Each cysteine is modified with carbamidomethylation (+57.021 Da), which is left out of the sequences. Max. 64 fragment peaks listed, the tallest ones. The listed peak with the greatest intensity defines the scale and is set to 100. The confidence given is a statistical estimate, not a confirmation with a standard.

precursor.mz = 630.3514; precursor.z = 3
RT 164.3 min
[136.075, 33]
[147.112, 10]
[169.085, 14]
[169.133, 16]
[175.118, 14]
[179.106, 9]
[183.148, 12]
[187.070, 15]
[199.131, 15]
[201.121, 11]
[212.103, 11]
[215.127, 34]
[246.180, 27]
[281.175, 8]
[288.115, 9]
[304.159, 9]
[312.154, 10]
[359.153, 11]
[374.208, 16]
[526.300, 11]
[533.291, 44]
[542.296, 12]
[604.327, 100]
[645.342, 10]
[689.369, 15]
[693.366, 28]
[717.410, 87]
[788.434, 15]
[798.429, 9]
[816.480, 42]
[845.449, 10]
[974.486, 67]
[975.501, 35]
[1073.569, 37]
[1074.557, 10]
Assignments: {"y6": 604.327, "y7": 717.410, "b9": 974.486, "y5": 533.291, "y8": 816.480, "b10": 1073.569, "Imm-Y": 136.075, "y2": 246.180, "int. PLY": 374.208, "b7": 788.434, "int. GE": 187.070, "b6": 689.369, "y11-H2O++": 542.296, "int. ASAE": 359.153, "b5": 526.300, "y1": 147.112, "b8": 845.449, "int. SAE": 288.115}
Possible peptides:
- FPAPLYVGEVVLASAEVK [very high]
PTMs: none; Theoretical neutral mass: 1888.0346 Da; Precursor mass error: -1.2 ppm; Intensity explained: 69%; Observed mass: 1888.032 Da

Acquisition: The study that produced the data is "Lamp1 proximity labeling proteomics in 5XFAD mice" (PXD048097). The sample was prepared from Mus musculus. Enzymatic digestion was performed using trypsin. Fragment spectra were generated by HCD and measured on Q Exactive.